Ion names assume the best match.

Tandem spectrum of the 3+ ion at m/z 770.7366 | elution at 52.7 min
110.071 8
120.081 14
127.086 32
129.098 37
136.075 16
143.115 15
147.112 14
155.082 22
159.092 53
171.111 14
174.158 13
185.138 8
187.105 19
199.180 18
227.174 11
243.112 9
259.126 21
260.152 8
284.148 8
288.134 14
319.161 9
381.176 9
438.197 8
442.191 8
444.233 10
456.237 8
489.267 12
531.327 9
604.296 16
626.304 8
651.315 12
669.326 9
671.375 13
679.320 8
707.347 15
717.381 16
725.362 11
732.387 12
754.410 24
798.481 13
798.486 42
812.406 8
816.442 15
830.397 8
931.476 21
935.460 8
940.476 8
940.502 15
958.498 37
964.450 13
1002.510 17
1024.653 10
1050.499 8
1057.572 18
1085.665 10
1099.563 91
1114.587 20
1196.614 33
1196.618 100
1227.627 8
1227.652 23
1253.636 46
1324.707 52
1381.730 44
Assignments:
| m/z | ion |
|---|---|
| 1099.56 | y11 |
| 159.09 | immonium W |
| 1253.64 | y13 |
| 958.50 | b9 |
| 1196.61 | y12 |
| 754.41 | b8-H2O |
| 931.48 | y9 |
| 1114.59 | b11 |
| 1057.57 | b10 |
| 1002.51 | y10 |
| 604.30 | y6 |
| 717.38 | y7 |
| 816.44 | y8 |
| 147.11 | y1 |
| 671.38 | b7 |
| 489.27 | y5 |
| 381.18 | PPAD internal |
| 319.16 | y3 |
Sequence: KVADSGITWVGPPADVIDAVGDK
Match confidence: near certain, 99%
Runners-up: n/a
Elemental formula: C103H164N26O34 | Intensity explained: 37% | Bond coverage: 13 of 22 | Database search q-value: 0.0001 | Neutral mass: 2309.188 Da | Order taken from the database: K1-I7, T8-W9, A19-V20, G21-D22

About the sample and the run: For digestion, trypsin was used.